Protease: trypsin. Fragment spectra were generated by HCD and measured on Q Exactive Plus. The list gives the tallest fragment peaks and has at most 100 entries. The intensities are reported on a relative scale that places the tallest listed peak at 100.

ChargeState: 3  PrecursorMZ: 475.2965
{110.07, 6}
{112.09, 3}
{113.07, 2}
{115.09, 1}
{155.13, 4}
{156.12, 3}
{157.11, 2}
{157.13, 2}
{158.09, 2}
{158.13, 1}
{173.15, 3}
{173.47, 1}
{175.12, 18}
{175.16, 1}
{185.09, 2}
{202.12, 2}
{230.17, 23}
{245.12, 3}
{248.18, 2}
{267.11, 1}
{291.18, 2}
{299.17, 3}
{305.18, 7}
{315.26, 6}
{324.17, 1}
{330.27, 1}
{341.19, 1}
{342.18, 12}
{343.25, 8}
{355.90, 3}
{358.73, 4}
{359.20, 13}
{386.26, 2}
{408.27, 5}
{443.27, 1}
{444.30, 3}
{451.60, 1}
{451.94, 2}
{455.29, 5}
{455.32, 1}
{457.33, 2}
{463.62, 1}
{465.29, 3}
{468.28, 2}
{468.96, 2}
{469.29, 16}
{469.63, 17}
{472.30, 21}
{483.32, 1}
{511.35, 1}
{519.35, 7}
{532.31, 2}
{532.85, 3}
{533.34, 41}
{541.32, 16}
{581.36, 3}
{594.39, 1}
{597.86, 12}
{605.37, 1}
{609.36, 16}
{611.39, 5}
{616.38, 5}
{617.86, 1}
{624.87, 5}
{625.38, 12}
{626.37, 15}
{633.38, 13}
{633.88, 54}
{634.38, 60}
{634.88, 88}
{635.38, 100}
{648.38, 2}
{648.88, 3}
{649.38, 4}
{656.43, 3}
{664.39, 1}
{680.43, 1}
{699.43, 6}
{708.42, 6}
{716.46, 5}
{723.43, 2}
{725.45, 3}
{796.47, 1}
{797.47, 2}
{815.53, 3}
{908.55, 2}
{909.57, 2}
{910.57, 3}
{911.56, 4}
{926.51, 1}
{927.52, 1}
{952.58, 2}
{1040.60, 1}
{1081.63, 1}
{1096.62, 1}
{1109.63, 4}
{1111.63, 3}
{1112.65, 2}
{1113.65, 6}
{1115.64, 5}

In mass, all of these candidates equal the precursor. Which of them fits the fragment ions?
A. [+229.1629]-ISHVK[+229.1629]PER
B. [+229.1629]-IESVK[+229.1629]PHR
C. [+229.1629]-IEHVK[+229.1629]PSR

Answer C: [+229.1629]-IEHVK[+229.1629]PSR. Matches among the b and y ions: 5 for A, 7 for B and 16 for C.

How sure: firm
Assigned peaks:
110.07  Imm-H
112.09  Imm-R-NH3
157.11  y1-H2O+
158.09  y1-NH3+
175.12  y1+
230.17  intact tag
245.12  y2-NH3+
305.18  b3++
315.26  a1+
341.19  y3-H2O+
342.18  y3-NH3+
343.25  b1+
358.73  y4++
359.20  y3+
408.27  y5++
444.30  a2+
468.28  y6-NH3++
469.29  parent-H2O+++
469.63  parent-NH3+++
472.30  b2+
532.31  y7-H2O++
533.34  b5++
541.32  y7++
581.36  a3+
594.39  HVK[+229.1629] internal
609.36  b3+
616.38  b7-H2O++
625.38  b7++
680.43  a4+
699.43  y4-NH3+
708.42  b4+
716.46  y4+
723.43  EHVK[+229.1629] internal
815.53  y5+
952.58  y6+
1081.63  y7+